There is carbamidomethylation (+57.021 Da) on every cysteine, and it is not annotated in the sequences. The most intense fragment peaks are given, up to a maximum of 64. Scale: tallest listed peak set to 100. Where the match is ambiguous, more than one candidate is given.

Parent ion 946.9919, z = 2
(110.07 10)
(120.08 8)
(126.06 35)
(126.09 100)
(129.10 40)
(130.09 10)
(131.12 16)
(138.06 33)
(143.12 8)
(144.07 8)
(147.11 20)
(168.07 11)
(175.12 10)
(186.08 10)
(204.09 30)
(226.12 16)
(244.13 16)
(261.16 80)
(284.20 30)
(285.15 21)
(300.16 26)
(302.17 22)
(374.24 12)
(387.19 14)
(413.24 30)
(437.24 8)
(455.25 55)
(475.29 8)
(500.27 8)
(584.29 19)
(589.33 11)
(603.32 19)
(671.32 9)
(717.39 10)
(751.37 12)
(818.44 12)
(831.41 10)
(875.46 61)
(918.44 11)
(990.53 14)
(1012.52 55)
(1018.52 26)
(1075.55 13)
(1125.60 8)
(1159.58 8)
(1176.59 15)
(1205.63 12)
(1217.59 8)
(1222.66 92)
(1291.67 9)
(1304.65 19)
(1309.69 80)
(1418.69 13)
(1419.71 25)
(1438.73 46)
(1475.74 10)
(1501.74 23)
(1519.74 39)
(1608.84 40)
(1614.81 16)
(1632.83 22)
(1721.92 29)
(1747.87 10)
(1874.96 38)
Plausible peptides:
- [Acetyl]-QLIEAHEQGKDIDLNK - 0.35
- FLLTKMEQQQLEEQK - 0.20
Assignments under the best match: immonium H (110.07), y1-H2O (129.10), y1-NH3 (130.09), y1 (147.11), y2-NH3 (244.13), y2 (261.16), y3 (374.24), y6 (717.39), b13-H2O 2+ (751.37), y10 (1159.58), b10 (1176.59), b13-H2O (1501.74), b13 (1519.74), b14-H2O (1614.81), b14 (1632.83)

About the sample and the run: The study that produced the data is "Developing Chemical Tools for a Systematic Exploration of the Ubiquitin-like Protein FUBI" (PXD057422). Organism of origin: Homo sapiens. Recorded for this sample: strain: HEK293T; material: cell lysate pulldown; extract: neutravidin affinity pulldown. Protease used: trypsin. Mass spectrometer used: Orbitrap Exploris 480. Fragments with a clear isotope pattern were recalculated as singly charged ions.